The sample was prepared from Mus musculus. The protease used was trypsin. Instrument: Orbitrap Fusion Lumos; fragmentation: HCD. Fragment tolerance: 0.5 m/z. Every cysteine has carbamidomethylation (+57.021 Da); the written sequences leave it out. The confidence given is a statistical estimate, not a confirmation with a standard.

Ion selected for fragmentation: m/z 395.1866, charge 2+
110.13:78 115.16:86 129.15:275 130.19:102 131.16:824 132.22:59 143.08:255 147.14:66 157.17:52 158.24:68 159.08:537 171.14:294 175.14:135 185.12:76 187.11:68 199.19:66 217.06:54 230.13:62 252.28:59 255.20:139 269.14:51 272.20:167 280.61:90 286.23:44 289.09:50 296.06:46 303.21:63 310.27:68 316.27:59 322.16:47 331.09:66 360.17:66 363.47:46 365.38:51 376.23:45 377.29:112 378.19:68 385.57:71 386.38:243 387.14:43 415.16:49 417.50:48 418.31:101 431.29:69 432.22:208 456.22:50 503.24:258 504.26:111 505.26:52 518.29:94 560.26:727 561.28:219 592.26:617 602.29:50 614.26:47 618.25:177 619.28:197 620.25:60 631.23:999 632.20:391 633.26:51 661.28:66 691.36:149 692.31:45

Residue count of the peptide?
The peptide has 8 residues.

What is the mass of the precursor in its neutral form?
788.359 Da, from (m/z − 1.00728) × 2.

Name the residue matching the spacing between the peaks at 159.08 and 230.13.
A residue mass of 71.04, that of alanine (A), matches the observed gap of 71.05.

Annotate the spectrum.
| m/z | ion |
|---|---|
| 131.16 | a_2 |
| 157.17 | y_1-H2O |
| 159.08 | b_2 |
| 175.14 | y_1 |
| 230.13 | b_3 |
| 255.20 | y_2-NH3 |
| 269.14 | b_4-H2O |
| 272.20 | y_2 |
| 280.61 | y_5++ |
| 386.38 | precursor-H2O++ |
| 415.16 | y_3-NH3 |
| 432.22 | y_3 |
| 503.24 | y_4 |
| 504.26 | y_4 isotope |
| 518.29 | b_6 |
| 560.26 | y_5 |
| 561.28 | y_5 isotope |
| 614.26 | y_6-NH3 |
| 631.23 | y_6 |
| 632.20 | y_6 isotope |

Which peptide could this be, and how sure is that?
#1 SAAGACPR (confidence 99%)